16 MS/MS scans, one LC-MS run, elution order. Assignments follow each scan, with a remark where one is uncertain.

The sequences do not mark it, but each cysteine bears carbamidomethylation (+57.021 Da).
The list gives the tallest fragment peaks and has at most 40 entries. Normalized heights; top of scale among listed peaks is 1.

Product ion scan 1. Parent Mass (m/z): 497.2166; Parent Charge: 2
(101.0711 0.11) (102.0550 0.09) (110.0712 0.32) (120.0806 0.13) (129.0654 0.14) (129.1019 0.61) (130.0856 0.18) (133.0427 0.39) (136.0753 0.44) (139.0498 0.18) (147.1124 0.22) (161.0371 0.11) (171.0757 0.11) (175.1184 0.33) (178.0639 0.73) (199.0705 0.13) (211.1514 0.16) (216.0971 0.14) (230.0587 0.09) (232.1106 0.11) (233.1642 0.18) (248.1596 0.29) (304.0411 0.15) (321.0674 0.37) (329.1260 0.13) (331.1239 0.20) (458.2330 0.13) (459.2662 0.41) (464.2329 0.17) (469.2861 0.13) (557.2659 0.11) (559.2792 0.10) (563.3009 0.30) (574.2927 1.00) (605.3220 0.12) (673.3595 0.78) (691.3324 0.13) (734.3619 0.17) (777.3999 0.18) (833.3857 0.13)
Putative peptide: CCVN[Deamidated]GQVR
Reliability: 99%
Labelled peaks: 101.0711 is immonium Q; 133.0427 is a1; 175.1184 is y1; 321.0674 is b2; 459.2662 is y4; 557.2659 is y5-NH3; 574.2927 is y5; 673.3595 is y6; 833.3857 is y7

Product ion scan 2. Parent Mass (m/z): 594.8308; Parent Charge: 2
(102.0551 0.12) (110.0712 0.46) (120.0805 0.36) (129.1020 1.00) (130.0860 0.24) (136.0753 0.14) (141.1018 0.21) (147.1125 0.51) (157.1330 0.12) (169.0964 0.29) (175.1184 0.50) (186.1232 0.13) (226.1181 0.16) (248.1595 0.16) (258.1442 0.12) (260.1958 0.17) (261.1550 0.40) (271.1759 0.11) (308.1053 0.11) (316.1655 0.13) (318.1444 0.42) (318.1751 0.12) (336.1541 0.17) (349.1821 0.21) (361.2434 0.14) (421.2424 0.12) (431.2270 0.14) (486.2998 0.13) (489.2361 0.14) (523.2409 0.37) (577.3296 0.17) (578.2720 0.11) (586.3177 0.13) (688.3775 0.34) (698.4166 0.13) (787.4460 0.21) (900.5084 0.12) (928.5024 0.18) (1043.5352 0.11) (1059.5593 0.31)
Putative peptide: KGSQVMAITPR isolated at M+1
Reliability: 99%
Labelled peaks: 169.0964 is b2-NH3; 175.1184 is y1; 186.1232 is b2; 316.1655 is b6^2; 486.2998 is y4; 688.3775 is y6; 787.4460 is y7; 1059.5593 is y10

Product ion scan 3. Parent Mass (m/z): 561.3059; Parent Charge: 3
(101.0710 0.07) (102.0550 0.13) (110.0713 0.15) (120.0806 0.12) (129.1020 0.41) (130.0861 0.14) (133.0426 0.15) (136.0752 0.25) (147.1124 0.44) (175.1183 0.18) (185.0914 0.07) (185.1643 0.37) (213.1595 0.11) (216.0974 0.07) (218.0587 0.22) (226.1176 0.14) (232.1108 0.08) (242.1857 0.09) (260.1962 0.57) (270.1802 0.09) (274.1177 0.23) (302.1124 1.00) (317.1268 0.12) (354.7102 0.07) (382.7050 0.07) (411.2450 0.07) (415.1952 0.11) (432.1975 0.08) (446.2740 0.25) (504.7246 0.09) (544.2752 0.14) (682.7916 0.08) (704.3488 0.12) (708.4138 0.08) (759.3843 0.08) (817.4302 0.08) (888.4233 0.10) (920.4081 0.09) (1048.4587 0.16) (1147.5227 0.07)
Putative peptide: KVNDHAVVINCALAR isolated at M+2
Reliability: 85%
Labelled peaks: 110.0713 is immonium H; 133.0426 is immonium C(cam); 175.1183 is y1; 382.7050 is b7^2; 704.3488 is y6; 817.4302 is y7

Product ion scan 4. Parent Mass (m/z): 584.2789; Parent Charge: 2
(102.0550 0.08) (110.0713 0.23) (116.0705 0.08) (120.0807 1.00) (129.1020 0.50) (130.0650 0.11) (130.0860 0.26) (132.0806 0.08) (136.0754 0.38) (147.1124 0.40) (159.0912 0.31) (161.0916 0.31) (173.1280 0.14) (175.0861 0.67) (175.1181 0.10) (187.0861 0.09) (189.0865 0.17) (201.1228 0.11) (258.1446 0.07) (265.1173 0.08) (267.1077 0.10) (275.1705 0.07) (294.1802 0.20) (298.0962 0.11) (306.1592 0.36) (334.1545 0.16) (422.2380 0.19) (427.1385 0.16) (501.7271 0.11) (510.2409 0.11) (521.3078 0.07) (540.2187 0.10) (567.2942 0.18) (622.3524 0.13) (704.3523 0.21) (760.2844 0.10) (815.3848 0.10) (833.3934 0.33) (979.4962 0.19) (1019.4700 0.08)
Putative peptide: FWEHCIFK isolated at M+1
Reliability: 99%
Labelled peaks: 102.0550 is immonium E; 110.0713 is immonium H; 120.0807 is immonium F; 129.1020 is y1-H2O; 130.0860 is y1-NH3; 147.1124 is y1; 159.0912 is immonium W; 267.1077 is internal EH; 294.1802 is y2; 298.0962 is internal HC; 306.1592 is a2; 334.1545 is b2; 427.1385 is internal EHC; 510.2409 is y7^2; 540.2187 is internal EHCI; 567.2942 is y4; 704.3523 is y5; 760.2844 is b5; 815.3848 is y6-H2O; 833.3934 is y6; 1019.4700 is y7

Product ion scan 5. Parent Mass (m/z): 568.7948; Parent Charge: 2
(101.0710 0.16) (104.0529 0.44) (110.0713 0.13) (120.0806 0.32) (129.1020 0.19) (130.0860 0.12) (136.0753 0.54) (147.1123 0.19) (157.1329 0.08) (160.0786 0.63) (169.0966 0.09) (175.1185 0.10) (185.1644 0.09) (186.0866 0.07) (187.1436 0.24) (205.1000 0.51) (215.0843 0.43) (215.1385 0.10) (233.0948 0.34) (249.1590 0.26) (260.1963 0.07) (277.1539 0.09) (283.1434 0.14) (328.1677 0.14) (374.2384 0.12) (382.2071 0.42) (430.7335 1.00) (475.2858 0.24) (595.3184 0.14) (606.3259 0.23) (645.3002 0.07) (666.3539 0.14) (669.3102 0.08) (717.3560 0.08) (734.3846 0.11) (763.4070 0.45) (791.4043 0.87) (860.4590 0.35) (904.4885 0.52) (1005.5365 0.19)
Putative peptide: MTLGQMTNIK
Reliability: 75%
Labelled peaks: 101.0710 is immonium Q; 104.0529 is immonium M; 129.1020 is y1-H2O; 130.0860 is y1-NH3; 147.1123 is y1; 186.0866 is internal GQ; 187.1436 is internal TL-CO; 205.1000 is a2; 215.0843 is b2-H2O; 215.1385 is internal TL; 233.0948 is b2; 260.1963 is y2; 328.1677 is b3-H2O; 374.2384 is y3; 475.2858 is y4; 606.3259 is y5; 717.3560 is y6-NH3; 734.3846 is y6; 791.4043 is y7; 904.4885 is y8; 1005.5365 is y9

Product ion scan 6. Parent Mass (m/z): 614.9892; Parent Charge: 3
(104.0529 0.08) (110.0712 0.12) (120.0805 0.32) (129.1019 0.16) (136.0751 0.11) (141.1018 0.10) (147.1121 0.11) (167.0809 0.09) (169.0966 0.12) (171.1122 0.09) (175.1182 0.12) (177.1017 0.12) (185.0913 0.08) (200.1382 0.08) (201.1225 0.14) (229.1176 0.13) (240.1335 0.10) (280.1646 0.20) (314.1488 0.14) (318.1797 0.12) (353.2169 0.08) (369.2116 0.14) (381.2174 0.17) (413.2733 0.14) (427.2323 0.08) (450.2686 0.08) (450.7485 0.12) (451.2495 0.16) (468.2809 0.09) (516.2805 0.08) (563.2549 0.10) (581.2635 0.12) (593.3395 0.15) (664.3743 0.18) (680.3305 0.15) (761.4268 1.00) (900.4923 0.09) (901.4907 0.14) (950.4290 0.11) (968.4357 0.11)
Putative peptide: DQHTVVSNSLPAAIYAR isolated at M+1
Reliability: 90%
Labelled peaks: 110.0712 is immonium H; 136.0751 is immonium Y; 141.1018 is internal PA-CO; 169.0966 is internal PA; 175.1182 is y1; 201.1225 is internal TV; 240.1335 is internal PAA; 353.2169 is internal LPAA; 369.2116 is internal SLPA; 381.2174 is y7^2; 516.2805 is internal PAAIY; 563.2549 is b5-H2O; 581.2635 is b5; 593.3395 is y5; 664.3743 is y6; 680.3305 is b6; 761.4268 is y7; 950.4290 is b9-H2O; 968.4357 is b9

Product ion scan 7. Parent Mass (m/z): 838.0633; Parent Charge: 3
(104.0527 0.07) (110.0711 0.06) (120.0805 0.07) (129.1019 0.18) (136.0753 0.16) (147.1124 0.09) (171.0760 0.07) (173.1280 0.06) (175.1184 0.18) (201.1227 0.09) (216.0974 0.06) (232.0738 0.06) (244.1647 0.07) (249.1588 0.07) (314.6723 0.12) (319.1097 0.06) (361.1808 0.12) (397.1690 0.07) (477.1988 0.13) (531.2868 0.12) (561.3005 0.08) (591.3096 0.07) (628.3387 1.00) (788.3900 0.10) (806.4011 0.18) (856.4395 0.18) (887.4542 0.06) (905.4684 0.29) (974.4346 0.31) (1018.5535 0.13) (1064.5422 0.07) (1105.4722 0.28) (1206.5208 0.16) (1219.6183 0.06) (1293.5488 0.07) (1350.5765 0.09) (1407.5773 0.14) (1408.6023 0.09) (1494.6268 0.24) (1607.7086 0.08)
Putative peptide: TVSSIEAETGM[Oxidation]N[Deamidated]QNKVATESRDK
Reliability: 25%
Could also be: TVSSIEAETGM[Oxidation]NQN[Deamidated]KVATESRDK, 20%; TVSSIEAETGM[Oxidation]NQ[Deamidated]NKVATESRDK, 10%
Labelled peaks (best match): 104.0527 is immonium M; 129.1019 is y1-H2O; 147.1124 is y1; 173.1280 is a2; 201.1227 is b2; 788.3900 is y7-H2O; 806.4011 is y7; 887.4542 is y8-H2O; 905.4684 is y8; 1607.7086 is b15

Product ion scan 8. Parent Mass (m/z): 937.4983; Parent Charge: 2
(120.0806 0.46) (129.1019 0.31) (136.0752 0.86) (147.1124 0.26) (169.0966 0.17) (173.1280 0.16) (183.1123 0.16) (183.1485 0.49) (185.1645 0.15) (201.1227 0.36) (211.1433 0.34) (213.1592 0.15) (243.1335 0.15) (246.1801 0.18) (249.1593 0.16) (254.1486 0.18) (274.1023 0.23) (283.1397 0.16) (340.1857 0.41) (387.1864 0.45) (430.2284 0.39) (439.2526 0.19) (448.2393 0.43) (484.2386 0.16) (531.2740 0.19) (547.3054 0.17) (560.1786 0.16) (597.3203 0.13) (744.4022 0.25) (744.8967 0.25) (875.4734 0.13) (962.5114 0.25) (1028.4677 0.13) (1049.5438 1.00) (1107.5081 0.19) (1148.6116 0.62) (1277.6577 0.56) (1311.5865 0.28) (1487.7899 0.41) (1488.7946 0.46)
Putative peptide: not identified

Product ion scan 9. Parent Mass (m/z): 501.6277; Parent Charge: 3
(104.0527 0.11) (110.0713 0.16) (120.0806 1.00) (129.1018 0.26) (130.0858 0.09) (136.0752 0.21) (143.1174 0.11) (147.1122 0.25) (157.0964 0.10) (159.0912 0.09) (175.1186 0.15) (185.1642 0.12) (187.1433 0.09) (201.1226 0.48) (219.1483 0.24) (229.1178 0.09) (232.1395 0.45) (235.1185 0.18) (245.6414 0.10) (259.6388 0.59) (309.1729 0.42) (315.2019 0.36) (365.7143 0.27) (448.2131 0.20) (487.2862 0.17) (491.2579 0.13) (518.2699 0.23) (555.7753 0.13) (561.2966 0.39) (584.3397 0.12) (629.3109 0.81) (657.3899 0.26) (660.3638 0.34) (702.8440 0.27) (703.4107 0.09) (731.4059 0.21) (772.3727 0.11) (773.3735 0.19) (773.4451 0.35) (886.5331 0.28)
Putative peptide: KLGDLGFLGITAPAK isolated at M+2
Reliability: 85%
Labelled peaks: 120.0806 is immonium F; 129.1018 is y1-H2O; 130.0858 is y1-NH3; 147.1122 is y1; 201.1226 is y2-NH3; 315.2019 is y3; 487.2862 is y5; 584.3397 is b6; 657.3899 is y7; 703.4107 is a7; 731.4059 is b7

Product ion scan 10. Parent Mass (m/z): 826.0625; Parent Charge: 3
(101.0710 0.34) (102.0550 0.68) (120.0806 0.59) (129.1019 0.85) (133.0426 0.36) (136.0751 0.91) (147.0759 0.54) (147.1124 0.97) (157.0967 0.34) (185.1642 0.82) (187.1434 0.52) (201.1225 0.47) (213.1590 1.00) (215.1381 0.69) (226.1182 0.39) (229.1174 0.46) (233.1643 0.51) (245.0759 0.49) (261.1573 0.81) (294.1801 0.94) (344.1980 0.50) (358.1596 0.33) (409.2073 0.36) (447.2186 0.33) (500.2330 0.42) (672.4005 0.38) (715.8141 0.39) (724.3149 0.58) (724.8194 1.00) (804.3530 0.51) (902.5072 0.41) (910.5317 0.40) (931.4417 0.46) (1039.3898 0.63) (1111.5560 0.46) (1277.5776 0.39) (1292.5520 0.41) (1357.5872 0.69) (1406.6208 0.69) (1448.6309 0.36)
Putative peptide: VLMLTLQNDPPTIDTCSEGENK isolated at M+1
Reliability: 85%
Labelled peaks: 101.0710 is immonium Q; 102.0550 is immonium E; 129.1019 is y1-H2O; 133.0426 is immonium C(cam); 147.1124 is y1; 185.1642 is a2; 213.1590 is b2; 261.1573 is y2; 344.1980 is b3; 447.2186 is y4; 715.8141 is y13-NH3^2; 724.3149 is y13^2; 724.8194 is y13^2 isotope; 1039.3898 is y9

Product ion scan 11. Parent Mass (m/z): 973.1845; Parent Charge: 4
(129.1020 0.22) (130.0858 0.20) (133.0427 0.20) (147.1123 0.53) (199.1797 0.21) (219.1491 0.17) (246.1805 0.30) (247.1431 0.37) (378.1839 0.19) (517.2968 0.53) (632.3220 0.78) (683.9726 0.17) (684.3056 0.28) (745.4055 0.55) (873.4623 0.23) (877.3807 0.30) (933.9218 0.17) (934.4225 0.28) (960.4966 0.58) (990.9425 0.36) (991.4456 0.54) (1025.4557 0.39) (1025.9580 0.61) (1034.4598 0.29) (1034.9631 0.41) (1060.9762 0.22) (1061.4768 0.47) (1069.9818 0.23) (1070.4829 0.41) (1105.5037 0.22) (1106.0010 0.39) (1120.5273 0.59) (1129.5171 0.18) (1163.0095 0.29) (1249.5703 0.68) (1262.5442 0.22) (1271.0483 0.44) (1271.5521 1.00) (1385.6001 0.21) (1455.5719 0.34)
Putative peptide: ILNDVFCHEPHFEDLNSAADTDVECSQIDGDVVK isolated at M+1
Reliability: 60%
Labelled peaks: 129.1020 is y1-H2O; 130.0858 is y1-NH3; 133.0427 is immonium C(cam); 147.1123 is y1; 199.1797 is a2; 219.1491 is internal VF-CO; 246.1805 is y2; 247.1431 is internal VF; 517.2968 is y5; 632.3220 is y6; 745.4055 is y7; 873.4623 is y8; 877.3807 is b14^2; 933.9218 is b15^2; 934.4225 is b15^2 isotope; 960.4966 is y9; 990.9425 is b16^2; 991.4456 is b16^2 isotope; 1025.4557 is b17-H2O^2; 1025.9580 is b17-H2O^2 isotope; 1034.4598 is b17^2; 1034.9631 is b17^2 isotope; 1060.9762 is b18-H2O^2; 1061.4768 is b18-H2O^2 isotope; 1069.9818 is b18^2; 1070.4829 is b18^2 isotope; 1105.5037 is b19^2; 1106.0010 is b19^2 isotope; 1120.5273 is y10; 1163.0095 is b20^2; 1249.5703 is y11; 1262.5442 is b22-NH3^2; 1271.0483 is b22^2; 1271.5521 is b22^2 isotope

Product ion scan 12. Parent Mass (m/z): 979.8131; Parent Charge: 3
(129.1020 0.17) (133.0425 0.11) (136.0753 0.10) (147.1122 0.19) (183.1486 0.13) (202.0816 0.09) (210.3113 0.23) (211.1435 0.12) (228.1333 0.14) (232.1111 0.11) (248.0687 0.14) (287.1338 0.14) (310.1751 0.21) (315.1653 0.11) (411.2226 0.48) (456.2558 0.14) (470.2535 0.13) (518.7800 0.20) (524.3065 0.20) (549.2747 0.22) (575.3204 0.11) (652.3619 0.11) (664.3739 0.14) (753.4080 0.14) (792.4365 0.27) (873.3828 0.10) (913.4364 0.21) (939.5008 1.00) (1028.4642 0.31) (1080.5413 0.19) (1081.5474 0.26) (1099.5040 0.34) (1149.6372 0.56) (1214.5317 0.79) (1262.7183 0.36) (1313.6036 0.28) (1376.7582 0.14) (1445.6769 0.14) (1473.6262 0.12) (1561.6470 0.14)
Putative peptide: AASLALHQFPILNSCVDADCTQITYK isolated at M+1
Reliability: 98%
Labelled peaks: 129.1020 is y1-H2O; 133.0425 is immonium C(cam); 136.0753 is immonium Y; 147.1122 is y1; 183.1486 is internal PI-CO; 202.0816 is internal NS; 211.1435 is internal PI; 228.1333 is internal LN; 248.0687 is internal SC; 310.1751 is y2; 315.1653 is internal LNS; 411.2226 is y3; 470.2535 is b9^2; 518.7800 is b10^2; 524.3065 is y4; 575.3204 is b11^2; 652.3619 is y5; 664.3739 is b7; 753.4080 is y6; 792.4365 is b8; 913.4364 is y7; 939.5008 is b9; 1028.4642 is y8; 1099.5040 is y9; 1149.6372 is b11; 1214.5317 is y10; 1262.7183 is b12; 1313.6036 is y11; 1376.7582 is b13; 1473.6262 is y12

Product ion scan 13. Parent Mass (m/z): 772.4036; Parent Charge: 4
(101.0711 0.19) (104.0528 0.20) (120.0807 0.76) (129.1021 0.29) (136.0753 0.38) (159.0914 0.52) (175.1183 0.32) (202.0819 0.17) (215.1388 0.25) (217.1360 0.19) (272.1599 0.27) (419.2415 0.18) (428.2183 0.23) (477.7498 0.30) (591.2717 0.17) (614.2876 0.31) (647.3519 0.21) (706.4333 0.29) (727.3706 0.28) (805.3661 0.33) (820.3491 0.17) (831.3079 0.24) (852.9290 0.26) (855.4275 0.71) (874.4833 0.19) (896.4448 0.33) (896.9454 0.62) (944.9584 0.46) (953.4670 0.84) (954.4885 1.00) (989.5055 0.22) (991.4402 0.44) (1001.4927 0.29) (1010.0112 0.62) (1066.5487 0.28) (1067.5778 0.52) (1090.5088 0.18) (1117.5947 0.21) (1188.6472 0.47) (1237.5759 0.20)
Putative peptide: KNNQELQVLLNSSNDSIAKDNLVEMLR isolated at M+1
Reliability: 99%
Labelled peaks: 101.0711 is immonium Q; 104.0528 is immonium M; 175.1183 is y1; 202.0819 is internal NS; 272.1599 is internal SIA; 419.2415 is y3; 428.2183 is b7^2; 477.7498 is b8^2; 614.2876 is b5; 647.3519 is y5; 727.3706 is b6; 852.9290 is y15^2; 855.4275 is b7; 874.4833 is y7; 896.4448 is y16^2; 896.9454 is y16^2 isotope; 944.9584 is y17-NH3^2; 953.4670 is y17^2; 954.4885 is b8; 989.5055 is y8; 1001.4927 is y18-NH3^2; 1010.0112 is y18^2; 1066.5487 is y19^2; 1067.5778 is b9; 1117.5947 is y9

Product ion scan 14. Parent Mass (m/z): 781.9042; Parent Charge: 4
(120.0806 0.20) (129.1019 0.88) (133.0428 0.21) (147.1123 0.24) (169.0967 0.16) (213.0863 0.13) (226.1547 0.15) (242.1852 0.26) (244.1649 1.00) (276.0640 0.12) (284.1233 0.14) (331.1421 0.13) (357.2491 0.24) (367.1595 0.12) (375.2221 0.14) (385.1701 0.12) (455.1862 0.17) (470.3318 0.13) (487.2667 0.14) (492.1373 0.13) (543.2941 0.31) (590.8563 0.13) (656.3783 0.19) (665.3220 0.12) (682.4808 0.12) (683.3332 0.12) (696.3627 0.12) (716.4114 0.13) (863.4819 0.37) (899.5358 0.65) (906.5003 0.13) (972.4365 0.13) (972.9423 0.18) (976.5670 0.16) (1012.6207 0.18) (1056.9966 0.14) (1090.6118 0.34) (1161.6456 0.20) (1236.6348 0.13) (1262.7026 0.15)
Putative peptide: LKPGGNEPICTLTASECDPAIGCLVLIPK isolated at M+1
Reliability: 90%
Labelled peaks: 129.1019 is y1-H2O; 133.0428 is immonium C(cam); 147.1123 is y1; 226.1547 is y2-H2O; 242.1852 is b2; 244.1649 is y2; 284.1233 is internal DPA; 331.1421 is internal IGC; 357.2491 is y3; 455.1862 is internal PGGNE; 470.3318 is y4; 492.1373 is internal SECD; 590.8563 is y11^2; 682.4808 is y6; 696.3627 is b7; 899.5358 is y8; 906.5003 is b9; 972.4365 is b18^2; 972.9423 is b18^2 isotope; 1012.6207 is y9

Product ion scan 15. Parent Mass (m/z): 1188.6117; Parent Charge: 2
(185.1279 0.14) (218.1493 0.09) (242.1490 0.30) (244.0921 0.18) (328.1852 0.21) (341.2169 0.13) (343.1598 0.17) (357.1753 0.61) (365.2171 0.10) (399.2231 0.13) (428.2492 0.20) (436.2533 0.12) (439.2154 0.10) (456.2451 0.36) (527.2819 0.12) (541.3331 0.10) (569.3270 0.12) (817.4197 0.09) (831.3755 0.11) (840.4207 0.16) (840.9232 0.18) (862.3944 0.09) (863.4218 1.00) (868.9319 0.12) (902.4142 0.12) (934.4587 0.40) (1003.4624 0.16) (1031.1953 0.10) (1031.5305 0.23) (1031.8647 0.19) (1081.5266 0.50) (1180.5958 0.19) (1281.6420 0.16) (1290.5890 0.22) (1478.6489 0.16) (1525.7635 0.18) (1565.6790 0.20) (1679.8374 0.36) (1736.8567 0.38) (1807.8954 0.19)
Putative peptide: LQDVLAGPGPFTVFAPTNN[Deamidated]AFAK
Reliability: 65%
Could also be: LQDVLAGPGPFTVFAPTN[Deamidated]NAFAK, 30%
Labelled peaks (best match): 185.1279 is internal LA; 218.1493 is y2; 242.1490 is b2; 244.0921 is internal QD; 328.1852 is internal DVL; 341.2169 is internal VLAG; 343.1598 is internal QDV; 357.1753 is b3; 365.2171 is y3; 399.2231 is internal DVLA; 428.2492 is a4; 436.2533 is y4; 439.2154 is b4-NH3; 456.2451 is b4; 541.3331 is a5; 569.3270 is b5; 840.4207 is y16^2; 840.9232 is y16^2 isotope; 863.4218 is y8; 868.9319 is y17^2; 934.4587 is y9; 1081.5266 is y10; 1180.5958 is y11; 1281.6420 is y12; 1525.7635 is y14; 1679.8374 is y16; 1736.8567 is y17; 1807.8954 is y18

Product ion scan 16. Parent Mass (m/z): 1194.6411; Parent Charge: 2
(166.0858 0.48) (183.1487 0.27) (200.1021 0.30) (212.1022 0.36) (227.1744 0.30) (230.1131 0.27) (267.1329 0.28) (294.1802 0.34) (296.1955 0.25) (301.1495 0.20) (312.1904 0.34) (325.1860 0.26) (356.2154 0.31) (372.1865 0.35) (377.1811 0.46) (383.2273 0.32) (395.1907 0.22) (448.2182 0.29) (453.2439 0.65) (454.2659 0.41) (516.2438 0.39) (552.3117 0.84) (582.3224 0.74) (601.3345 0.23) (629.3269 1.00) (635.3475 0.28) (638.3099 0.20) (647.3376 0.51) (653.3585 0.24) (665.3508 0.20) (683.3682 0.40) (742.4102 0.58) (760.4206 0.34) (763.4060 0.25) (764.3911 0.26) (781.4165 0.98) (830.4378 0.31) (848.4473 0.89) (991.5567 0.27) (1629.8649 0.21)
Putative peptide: ILEFGSIPNLQVTQPITAAQTF
Reliability: 90%
Labelled peaks: 166.0858 is y1; 227.1744 is b2; 267.1329 is y2; 294.1802 is internal PIT-H2O; 301.1495 is internal AQT; 312.1904 is internal PIT; 325.1860 is internal IPN; 356.2154 is b3; 372.1865 is internal TAAQ; 377.1811 is y3-H2O; 383.2273 is internal PITA; 395.1907 is y3; 448.2182 is y4-H2O; 453.2439 is internal PNLQ; 454.2659 is internal PITAA; 552.3117 is internal PNLQV; 582.3224 is internal PITAAQ; 629.3269 is b6-H2O; 638.3099 is y6; 647.3376 is b6; 653.3585 is internal PNLQVT; 742.4102 is b7-H2O; 760.4206 is b7; 830.4378 is y8-H2O; 848.4473 is y8

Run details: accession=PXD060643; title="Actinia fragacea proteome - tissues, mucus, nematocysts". The sample was prepared from Actinia fragacea. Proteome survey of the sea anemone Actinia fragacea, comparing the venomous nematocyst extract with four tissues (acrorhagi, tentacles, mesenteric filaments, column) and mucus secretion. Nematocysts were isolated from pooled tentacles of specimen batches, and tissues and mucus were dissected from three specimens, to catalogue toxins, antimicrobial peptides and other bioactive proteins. Sample details: material: nematocysts; extract: SDT buffer protein extract, trypsin digest. Protein digestion was performed with trypsin. Note that the instrument was Q Exactive HF.